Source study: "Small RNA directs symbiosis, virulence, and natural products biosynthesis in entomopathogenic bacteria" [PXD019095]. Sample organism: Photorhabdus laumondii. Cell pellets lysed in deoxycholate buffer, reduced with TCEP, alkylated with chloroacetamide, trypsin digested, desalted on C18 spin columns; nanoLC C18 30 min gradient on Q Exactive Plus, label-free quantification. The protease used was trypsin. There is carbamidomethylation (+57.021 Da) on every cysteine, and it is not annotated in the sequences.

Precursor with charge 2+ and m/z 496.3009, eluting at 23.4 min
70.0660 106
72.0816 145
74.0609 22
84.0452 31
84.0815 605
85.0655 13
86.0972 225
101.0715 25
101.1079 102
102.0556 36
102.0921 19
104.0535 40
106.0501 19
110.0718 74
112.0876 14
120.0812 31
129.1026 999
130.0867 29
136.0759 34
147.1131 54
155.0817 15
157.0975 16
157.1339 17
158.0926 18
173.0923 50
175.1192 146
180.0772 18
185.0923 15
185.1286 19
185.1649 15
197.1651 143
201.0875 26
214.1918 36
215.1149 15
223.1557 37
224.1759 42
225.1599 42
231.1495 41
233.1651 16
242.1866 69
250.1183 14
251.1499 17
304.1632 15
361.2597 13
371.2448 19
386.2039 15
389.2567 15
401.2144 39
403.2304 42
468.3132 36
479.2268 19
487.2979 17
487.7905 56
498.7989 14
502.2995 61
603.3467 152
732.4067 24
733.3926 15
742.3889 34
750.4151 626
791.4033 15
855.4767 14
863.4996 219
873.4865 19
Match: KIFTVVER, very strong
PTMs: none
Molecular formula: C46H78N12O12
Precursor mass error: +1.0 ppm
Explained intensity: 58%
Backbone bonds with an ion: 7 of 7
Fragment matches: 175.12 (y1); 304.16 (y2); 403.23 (y3); 502.30 (y4); 603.35 (y5); 750.42 (y6); 863.50 (y7); 242.19 (b2); 389.26 (b3); 158.09 (y1-NH3); 386.20 (y3-NH3); 732.41 (y6-H2O); 733.39 (y6-NH3); 224.18 (b2-H2O); 225.16 (b2-NH3); 371.24 (b3-H2O); 101.11 (a1); 214.19 (a2); 361.26 (a3); 487.30 (precursor-H2O^2+); 487.79 (precursor-NH3^2+); 72.08 (immonium V); 74.06 (immonium T); 84.05 (immonium E-H2O); 84.08 (immonium K-NH3); 86.10 (immonium L/I); 102.06 (immonium E); 112.09 (immonium R-NH3); 120.08 (immonium F)